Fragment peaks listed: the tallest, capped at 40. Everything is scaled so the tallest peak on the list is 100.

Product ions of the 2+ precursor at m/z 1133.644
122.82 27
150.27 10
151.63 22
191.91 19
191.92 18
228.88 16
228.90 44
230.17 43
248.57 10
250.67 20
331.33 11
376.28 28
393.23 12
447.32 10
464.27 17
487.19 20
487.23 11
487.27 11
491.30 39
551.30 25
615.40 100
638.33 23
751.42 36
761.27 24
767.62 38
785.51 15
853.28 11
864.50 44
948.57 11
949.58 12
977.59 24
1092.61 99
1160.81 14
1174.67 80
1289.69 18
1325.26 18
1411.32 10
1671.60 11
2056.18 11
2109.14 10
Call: [TMT6plex]-YASSILLDPEYGLPAAK[TMT6plex]
Confidence in the match: 99%
PTMs: a TMT 6/10/11-plex tag on the N-terminus and a TMT 6/10/11-plex tag on K17; Formula: C100[13C]8H170N20[15N]2O30; Theoretical neutral mass: 2265.2662 Da; Intensity explained: 58%; Bond coverage: 13 of 16; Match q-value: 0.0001; Species: Lacticaseibacillus rhamnosus; Residues whose order the peaks leave open: P9-E10, G12-L13, P14-A15
Fragment ions:
122.82 27 unknown
150.27 10 unknown
151.63 22 unknown
191.91 19 unknown
191.92 18 unknown
228.88 16 unknown
228.90 44 unknown
230.17 43 whole tag
248.57 10 unknown
250.67 20 unknown
331.33 11 unknown
376.28 28 y(1)
393.23 12 b(1)
447.32 10 y(2)
464.27 17 b(2)
487.19 20 unknown
487.23 11 unknown
487.27 11 unknown
491.30 39 unknown
551.30 25 b(3)
615.40 100 y(4)
638.33 23 b(4)
751.42 36 b(5)
761.27 24 unknown
767.62 38 unknown
785.51 15 y(6)
853.28 11 unknown
864.50 44 b(6)
948.57 11 y(7)
949.58 12 y(7) iso1
977.59 24 b(7)
1092.61 99 b(8)
1160.81 14 unknown
1174.67 80 y(9)
1289.69 18 y(10)
1325.26 18 unknown
1411.32 10 unknown
1671.60 11 unknown
2056.18 11 unknown
2109.14 10 unknown

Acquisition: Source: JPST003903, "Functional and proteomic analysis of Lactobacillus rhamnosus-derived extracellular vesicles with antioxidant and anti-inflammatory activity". The sample derives from Lacticaseibacillus rhamnosus. Vesicles lysed in 8 M urea, reduced with DTT, alkylated with iodoacetamide, trypsin digested, C18 desalted, TMT 6-plex labelled and pooled; nano-LC on PepMap C18 50 cm, 180 min gradient, Orbitrap Exploris 480. Experimental condition: strain: BS-Pro-8 (KCTC 15876BP); material: bacterial vesicles (extracellular vesicles and cell-derived vesicles, pooled); method: TMT 6-plex, nano-LC C18, Orbitrap Exploris 480; tmt channels: extracellular vesicles and cell-derived vesicles. The protease used was trypsin. Peptides were fragmented with HCD.